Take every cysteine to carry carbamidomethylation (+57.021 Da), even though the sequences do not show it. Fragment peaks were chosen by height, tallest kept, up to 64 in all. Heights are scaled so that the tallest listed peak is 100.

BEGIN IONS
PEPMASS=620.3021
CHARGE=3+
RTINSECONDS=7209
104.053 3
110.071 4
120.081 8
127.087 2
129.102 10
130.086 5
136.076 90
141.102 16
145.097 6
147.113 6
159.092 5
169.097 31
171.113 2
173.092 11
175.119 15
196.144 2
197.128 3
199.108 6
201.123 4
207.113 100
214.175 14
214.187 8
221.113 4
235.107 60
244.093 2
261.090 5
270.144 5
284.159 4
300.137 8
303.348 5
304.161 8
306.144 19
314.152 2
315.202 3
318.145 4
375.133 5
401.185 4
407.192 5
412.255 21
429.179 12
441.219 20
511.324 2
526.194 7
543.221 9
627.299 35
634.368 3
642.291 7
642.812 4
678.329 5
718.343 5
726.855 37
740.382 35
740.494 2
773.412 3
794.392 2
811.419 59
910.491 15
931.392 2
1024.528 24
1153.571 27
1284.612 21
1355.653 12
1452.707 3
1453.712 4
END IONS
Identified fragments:
| m/z | ion |
|---|---|
| 104.053 | immonium M |
| 110.071 | immonium H |
| 136.076 | immonium Y |
| 141.102 | int(PA-CO) |
| 145.097 | int(AT-CO) |
| 159.092 | immonium W |
| 169.097 | int(PA) |
| 171.113 | int(VA) |
| 173.092 | int(AT) |
| 175.119 | y1 |
| 199.108 | int(TP) |
| 207.113 | a2 |
| 221.113 | y3²⁺ |
| 235.107 | b2 |
| 244.093 | int(EN) |
| 261.090 | int(ME) |
| 270.144 | int(ATP) |
| 300.137 | int(PAM) |
| 304.161 | y2 |
| 306.144 | b3 |
| 314.152 | y4²⁺ |
| 375.133 | int(MEN) |
| 401.185 | int(TPAM) |
| 407.192 | b4 |
| 429.179 | int(PAME) |
| 441.219 | y3 |
| 543.221 | int(PAMEN) |
| 627.299 | y4 |
| 642.291 | int(PAMENV) |
| 642.812 | y10²⁺ |
| 678.329 | y11²⁺ |
| 718.343 | y12-NH3²⁺ |
| 726.855 | y12²⁺ |
| 740.382 | y5 |
| 794.392 | y6-NH3 |
| 811.419 | y6 |
| 910.491 | y7 |
| 931.392 | b9-H2O |
| 1024.528 | y8 |
| 1153.571 | y9 |
| 1284.612 | y10 |
| 1355.653 | y11 |
| 1452.707 | y12 |
| 1453.712 | y12 13C |
Best match: AYATPAMENVALWHER 99%
PTMs: none | Precursor error: +0.7 ppm | Intensity explained: 87% | Bonds covered: 14 of 15 | Measured neutral mass: 1857.884 Da | Stretches of unproven order: A1-Y2

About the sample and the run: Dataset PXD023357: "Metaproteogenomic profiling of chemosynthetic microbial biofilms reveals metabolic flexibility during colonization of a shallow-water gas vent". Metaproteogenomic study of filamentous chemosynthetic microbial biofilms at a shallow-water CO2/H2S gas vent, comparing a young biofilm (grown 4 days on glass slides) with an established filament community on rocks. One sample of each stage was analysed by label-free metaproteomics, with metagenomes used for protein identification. Sample details: organism: microbial mat metagenome (Epsilon- and Gammaproteobacteria); material: filamentous microbial biofilm; setting: shallow-water marine gas vent, about 3 m depth; extract: total protein, Laemmli buffer and urea, in-gel trypsin digest; method: label-free nanoLC-MS/MS, C18, Q Exactive HF, data-dependent acquisition. Enzyme: trypsin.